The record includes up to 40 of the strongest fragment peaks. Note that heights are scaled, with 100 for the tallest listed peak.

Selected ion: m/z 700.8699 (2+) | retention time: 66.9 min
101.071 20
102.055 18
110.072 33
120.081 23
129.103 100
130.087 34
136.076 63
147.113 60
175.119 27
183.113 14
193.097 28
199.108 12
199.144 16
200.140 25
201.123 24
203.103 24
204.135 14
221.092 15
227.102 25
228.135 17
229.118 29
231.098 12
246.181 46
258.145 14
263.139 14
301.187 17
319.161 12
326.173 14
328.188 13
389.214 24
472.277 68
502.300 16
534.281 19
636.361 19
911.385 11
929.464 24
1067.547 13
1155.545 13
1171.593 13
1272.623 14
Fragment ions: 102.055 immonium E, 129.103 y1-H2O, 130.087 y1-NH3, 147.113 y1, 246.181 y2, 326.173 internal PEV, 472.277 y4, 929.464 b8, 1155.545 b10, 1171.593 y10, 1272.623 y11
Match: KTDDLNLEPEVK
Match confidence: probable, 90%
Mods: none; Formula: C60H101N15O23; Calculated mass: 1399.7195 Da; Precursor mass error: +4.1 ppm; Explained intensity: 40%; Backbone bonds with an ion: 5 of 11; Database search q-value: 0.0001; Organism: Caenorhabditis elegans; Measured neutral mass: 1399.725 Da

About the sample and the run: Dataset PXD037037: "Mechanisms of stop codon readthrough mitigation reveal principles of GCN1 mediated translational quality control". The study covers Caenorhabditis elegans and Homo sapiens. Digestion was done with trypsin. Fragmentation by HCD; spectra measured on Q Exactive HF.